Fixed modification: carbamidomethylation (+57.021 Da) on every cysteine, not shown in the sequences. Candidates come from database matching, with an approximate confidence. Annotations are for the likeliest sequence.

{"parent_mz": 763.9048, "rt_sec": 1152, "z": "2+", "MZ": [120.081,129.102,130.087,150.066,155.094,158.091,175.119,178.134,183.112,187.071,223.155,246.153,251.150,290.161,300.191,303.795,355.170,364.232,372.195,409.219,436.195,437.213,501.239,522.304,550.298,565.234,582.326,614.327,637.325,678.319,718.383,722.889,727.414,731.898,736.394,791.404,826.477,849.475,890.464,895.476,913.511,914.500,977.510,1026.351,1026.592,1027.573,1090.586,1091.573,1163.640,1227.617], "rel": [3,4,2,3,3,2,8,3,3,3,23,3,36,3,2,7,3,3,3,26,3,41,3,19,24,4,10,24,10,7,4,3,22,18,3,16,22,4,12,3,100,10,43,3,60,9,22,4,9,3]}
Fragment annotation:
mz,ion
158.091,y1-NH3
175.119,y1
187.071,b2
300.191,LSV internal
364.232,LHL internal
372.195,y3-CH4SO
409.219,a4
436.195,y3
437.213,b4
501.239,y4-CH4SO
522.304,a5
550.298,b5
565.234,y4
582.326,y10-CH4SO++
614.327,y10++
637.325,b6
678.319,y5
718.383,b7-H2O
731.898,precursor-CH4SO++
736.394,b7
791.404,y6
826.477,y7-CH4SO
849.475,b8
890.464,y7
913.511,y8-CH4SO
977.510,y8
1026.592,y9-CH4SO
1090.586,y9
1163.640,y10-CH4SO
Best hit: GELHLSVLIENM[Oxidation]R (confidence 0.99)
Modified residues: oxidation on M12
Elemental formula: C65H111N19O21S
Calculated monoisotopic mass: 1525.7923 Da
Error: +1.8 ppm
Bonds covered: 10 of 12
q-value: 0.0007
From protein: Large ribosomal subunit assembly factor BipA (bipA, P0A3B3)
Residues the ladder does not order: G1-E2, N11-M12

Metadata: The sample was prepared from Escherichia coli. The study repurposes the Citrobacter freundii propanediol utilisation (Pdu) microcompartment, expressed in Escherichia coli, to package a specified DNA segment via an engineered LacI repressor targeted into the shell lumen. Twin-Strep-tagged microcompartments were affinity-purified, separated by SDS-PAGE, and selected gel bands were analysed by mass spectrometry to identify shell proteins and the PduD(1-18)-LacI-EGFP fusion. Recorded for this sample: strain: JW0336 (Keio collection, lacI deletion); material: affinity-purified Pdu microcompartments; treatment: L-arabinose induction; dose: 0.4% L-arabinose; time: 1 h induction; medium: M9 minimal medium with 0.2% glucose; extract: SDS-PAGE gel band tryptic digest; method: nanoLC C18, solariX XR FT-ICR, HCD MS/MS. Protein digestion was performed with trypsin. Ions fragmented via HCD.